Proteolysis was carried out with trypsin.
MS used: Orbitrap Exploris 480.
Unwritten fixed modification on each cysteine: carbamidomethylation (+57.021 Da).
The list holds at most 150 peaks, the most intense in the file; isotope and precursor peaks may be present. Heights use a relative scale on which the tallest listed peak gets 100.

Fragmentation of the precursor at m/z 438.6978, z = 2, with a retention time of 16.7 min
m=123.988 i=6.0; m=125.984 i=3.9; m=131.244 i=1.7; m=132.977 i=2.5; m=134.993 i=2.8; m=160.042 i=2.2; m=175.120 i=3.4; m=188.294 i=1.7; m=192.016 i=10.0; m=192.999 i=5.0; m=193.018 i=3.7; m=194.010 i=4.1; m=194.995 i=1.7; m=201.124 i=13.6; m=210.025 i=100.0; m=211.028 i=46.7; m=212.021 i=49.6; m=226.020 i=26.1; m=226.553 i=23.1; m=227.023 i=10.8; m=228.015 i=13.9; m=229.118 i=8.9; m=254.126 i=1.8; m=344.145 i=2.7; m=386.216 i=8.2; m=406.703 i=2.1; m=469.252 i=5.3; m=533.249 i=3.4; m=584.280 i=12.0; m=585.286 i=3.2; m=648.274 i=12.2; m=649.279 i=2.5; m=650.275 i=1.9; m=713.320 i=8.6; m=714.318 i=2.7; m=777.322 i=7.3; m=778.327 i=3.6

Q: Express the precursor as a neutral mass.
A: It is 875.381 Da, since (m/z − 1.00728) × 2 gives that value.

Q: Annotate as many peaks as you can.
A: y1 +R at 175.12, y3 +PN at 386.22, y4 +M(+15.99) at 533.25, y5 +D at 648.27, y6 +E at 777.32, b2 +VE at 229.12, b3 +D at 344.15, y4-CH4SO at 469.25, y5-CH4SO at 584.28, y6-CH4SO at 713.32, a2 at 201.12, y5-CH4SO isotope at 585.29, y5 isotope at 649.28, y6-CH4SO isotope at 714.32, y6 isotope at 778.33

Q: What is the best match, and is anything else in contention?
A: VEDM(+15.99)PNR
Confidence: near certain

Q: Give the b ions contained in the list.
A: b2 and b3.

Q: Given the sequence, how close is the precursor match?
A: The deviation from the calculated m/z of 438.6976 is +0.4 ppm.

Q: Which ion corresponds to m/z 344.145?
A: mz=344.145; ion=b3; description=the first 3 residues (VED), charge 1+

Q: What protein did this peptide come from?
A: EF-hand domain-containing protein (JM64_06130, A0A172T413, Fervidobacterium pennivorans), residues 391 to 397 (other genes whose proteins hold it: 3).